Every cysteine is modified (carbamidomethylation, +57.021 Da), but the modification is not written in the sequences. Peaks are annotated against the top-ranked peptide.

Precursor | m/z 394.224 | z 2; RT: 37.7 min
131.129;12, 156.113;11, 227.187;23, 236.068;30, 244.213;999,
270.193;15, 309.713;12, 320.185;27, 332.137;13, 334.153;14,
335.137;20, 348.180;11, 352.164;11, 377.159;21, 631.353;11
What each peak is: {"y_6+": 631.353}
ID: (+43.01)-LTQGIGR, about even
Observed mass: 786.433 Da

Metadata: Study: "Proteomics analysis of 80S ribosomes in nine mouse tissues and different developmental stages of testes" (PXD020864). The biological source of the sample is Mus musculus. Cleavage enzyme: trypsin. Run on Orbitrap Fusion Lumos, fragmented with HCD.